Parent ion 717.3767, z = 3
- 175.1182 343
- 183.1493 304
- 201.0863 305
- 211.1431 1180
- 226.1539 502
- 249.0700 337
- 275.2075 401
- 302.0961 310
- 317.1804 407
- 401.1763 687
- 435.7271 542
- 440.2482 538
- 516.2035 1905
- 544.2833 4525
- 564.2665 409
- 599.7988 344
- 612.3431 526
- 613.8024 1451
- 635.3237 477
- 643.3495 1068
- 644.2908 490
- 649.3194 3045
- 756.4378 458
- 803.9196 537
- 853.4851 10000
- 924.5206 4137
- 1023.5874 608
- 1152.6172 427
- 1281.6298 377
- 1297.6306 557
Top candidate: REDDKPKEEVAPLVPSANR (confidence 99%)
Calculated monoisotopic mass: 2149.1127 Da
Precursor error: -2.1 ppm
Backbone bonds with an ion: 10 of 18
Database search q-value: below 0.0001
Fragment matches:
- 175.1182 343 = y(1)
- 183.1493 304 = internal PL-CO
- 201.0863 305 = ?
- 211.1431 1180 = internal PL
- 226.1539 502 = internal KP
- 249.0700 337 = ?
- 275.2075 401 = ?
- 302.0961 310 = ?
- 317.1804 407 = ?
- 401.1763 687 = b(3)
- 435.7271 542 = ?
- 440.2482 538 = ?
- 516.2035 1905 = b(4)
- 544.2833 4525 = y(5)
- 564.2665 409 = b(9)^2
- 599.7988 344 = ?
- 612.3431 526 = ?
- 613.8024 1451 = b(10)^2
- 635.3237 477 = ?
- 643.3495 1068 = y(6)
- 644.2908 490 = b(5)
- 649.3194 3045 = b(11)^2
- 756.4378 458 = y(7)
- 803.9196 537 = b(14)^2
- 853.4851 10000 = y(8)
- 924.5206 4137 = y(9)
- 1023.5874 608 = y(10)
- 1152.6172 427 = ?
- 1281.6298 377 = ?
- 1297.6306 557 = b(11)

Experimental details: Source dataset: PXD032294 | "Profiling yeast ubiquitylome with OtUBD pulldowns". Origin (species): Saccharomyces cerevisiae. Protein digestion was performed with trypsin. The mass spectrometer was Q Exactive.